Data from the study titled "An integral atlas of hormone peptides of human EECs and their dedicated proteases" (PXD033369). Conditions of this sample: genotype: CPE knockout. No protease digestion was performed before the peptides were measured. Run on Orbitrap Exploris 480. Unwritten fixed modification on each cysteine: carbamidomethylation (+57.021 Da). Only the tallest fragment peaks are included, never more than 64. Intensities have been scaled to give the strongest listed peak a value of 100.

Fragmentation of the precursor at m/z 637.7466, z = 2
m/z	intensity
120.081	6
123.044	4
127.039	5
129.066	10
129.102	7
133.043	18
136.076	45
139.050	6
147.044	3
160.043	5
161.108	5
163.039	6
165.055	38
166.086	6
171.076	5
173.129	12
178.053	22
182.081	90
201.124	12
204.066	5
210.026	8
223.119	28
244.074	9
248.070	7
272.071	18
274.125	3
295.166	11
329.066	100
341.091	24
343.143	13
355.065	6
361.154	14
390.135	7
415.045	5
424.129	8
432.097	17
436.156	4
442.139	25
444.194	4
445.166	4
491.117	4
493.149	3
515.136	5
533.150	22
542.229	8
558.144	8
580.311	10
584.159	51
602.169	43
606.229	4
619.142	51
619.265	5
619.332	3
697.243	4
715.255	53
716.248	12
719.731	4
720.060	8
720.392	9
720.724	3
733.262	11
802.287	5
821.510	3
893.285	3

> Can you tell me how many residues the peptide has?
A total of 10 residues.

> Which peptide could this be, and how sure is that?
#1 [-17.0265]-QCCTSICSLY - almost certain

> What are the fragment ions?
imm. C(cam): 133.043
imm. Y: 136.076
y1: 182.081
a2: 244.074
b2: 272.071
y2: 295.166
internal SIC-H2O: 343.143
internal SIC: 361.154
b3: 432.097
b4-H2O: 515.136
b4: 533.150
y4: 542.229
b5-H2O: 602.169
b6-H2O: 715.255
b6: 733.262